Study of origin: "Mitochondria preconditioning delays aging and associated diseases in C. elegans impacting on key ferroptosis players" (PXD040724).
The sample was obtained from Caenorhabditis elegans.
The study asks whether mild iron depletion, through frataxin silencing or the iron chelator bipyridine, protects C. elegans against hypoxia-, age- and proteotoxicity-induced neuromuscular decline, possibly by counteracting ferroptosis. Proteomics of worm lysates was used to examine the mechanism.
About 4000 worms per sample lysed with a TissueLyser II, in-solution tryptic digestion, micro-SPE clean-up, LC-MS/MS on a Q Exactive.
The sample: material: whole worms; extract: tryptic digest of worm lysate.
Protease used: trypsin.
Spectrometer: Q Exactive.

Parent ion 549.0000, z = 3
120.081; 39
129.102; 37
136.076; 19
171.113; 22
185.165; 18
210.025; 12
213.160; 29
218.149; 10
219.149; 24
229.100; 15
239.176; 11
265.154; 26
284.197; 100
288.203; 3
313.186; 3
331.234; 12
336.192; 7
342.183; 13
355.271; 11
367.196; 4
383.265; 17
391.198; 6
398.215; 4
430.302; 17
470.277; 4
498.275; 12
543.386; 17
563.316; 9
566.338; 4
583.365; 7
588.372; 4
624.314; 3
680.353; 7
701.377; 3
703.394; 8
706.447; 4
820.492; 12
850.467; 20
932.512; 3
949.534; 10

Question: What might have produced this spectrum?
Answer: LKPMIIENYLVLAK
ID confidence: 0.99

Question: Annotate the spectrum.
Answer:
218.149,y_2
331.234,y_3
430.302,y_4
543.386,y_5
706.447,y_6
820.492,y_7
949.534,y_8
470.277,b_4
583.365,b_5
129.102,y_1-H2O
932.512,y_8-NH3
566.338,b_5-NH3
284.197,VLA internal
342.183,PMI internal
391.198,NYL internal
136.076,imm(Y)

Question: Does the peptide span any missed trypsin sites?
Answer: Count: 0.